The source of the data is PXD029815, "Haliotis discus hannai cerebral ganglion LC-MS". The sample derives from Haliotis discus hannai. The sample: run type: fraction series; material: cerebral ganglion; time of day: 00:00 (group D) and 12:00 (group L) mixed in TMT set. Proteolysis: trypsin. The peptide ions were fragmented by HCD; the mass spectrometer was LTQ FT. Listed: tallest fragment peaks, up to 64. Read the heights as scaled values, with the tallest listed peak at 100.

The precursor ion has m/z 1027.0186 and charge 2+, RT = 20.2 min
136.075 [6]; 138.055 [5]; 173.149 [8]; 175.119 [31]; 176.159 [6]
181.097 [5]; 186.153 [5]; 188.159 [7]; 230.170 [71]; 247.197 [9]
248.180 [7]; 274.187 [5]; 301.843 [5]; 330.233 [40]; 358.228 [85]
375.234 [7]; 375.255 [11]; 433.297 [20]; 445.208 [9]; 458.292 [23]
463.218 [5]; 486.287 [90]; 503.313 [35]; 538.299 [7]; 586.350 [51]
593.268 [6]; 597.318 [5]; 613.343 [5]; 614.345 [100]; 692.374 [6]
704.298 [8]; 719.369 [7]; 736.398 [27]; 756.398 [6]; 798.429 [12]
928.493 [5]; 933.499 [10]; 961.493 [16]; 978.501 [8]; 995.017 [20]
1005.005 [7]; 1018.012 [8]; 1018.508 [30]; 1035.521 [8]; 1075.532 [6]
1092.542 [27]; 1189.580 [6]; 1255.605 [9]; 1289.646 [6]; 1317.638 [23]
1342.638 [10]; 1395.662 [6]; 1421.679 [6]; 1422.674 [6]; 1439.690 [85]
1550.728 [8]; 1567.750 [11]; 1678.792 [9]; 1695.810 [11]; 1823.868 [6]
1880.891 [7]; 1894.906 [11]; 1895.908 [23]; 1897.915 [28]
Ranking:
  (tmt)-GLSGPTGEM(ox)GQTGSDGK(tmt) (0.50)
Measured neutral mass: 2052.023 Da
Explained peaks: intact tag (230.17); parent-NH3++ (1018.51); y2 (433.30); parent-CH4SO++ (995.02); y8-NH3 (961.49); y8 (978.50); parent-H2O++ (1018.01); y5 (692.37); b9 (1075.53); b8 (928.49)